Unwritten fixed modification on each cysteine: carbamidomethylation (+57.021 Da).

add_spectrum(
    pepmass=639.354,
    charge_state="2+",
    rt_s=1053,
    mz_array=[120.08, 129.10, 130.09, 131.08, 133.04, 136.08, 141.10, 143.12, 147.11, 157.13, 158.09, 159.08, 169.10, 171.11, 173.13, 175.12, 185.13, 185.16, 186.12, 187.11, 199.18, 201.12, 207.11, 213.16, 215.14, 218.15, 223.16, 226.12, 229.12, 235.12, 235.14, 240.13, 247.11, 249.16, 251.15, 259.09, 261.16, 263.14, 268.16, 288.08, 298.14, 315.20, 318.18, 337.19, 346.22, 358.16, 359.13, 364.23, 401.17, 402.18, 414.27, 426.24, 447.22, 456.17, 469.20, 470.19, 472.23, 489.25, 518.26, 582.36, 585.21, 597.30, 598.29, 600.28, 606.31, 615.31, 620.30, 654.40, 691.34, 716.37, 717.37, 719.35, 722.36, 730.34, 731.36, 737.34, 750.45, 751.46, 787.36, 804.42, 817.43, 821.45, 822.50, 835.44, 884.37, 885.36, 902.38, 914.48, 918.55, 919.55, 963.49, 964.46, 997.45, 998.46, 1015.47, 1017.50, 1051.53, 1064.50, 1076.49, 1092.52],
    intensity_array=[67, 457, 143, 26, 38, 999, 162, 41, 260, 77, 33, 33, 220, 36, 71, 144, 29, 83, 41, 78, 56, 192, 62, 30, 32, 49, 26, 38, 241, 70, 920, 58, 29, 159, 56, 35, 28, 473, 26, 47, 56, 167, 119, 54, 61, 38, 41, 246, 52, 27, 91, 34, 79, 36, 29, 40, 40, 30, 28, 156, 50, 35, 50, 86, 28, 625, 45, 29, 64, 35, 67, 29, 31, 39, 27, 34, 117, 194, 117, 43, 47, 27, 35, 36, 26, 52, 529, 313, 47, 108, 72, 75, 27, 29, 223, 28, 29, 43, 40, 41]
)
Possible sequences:
1) ILHPTCIQPAK (high)
Modifications: only the fixed ones | Formula: C57H96N16O15S | Theoretical neutral mass: 1276.6962 Da | Matched intensity: 21% | Bonds covered: 9 of 10 | Measured neutral mass: 1276.693 Da
Peak annotations:
147.11	y1
218.15	y2
315.20	y3
716.37	y6
817.43	y7
914.48	y8
1051.53	y9
364.23	b3
722.36	b6
835.44	b7
963.49	b8
129.10	y1-18
130.09	y1-17
201.12	y2-17
426.24	y4-17
346.22	b3-18
199.18	a2
133.04	C(cam) immonium

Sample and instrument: The protease used was trypsin. Instrument: Q Exactive HF, HCD.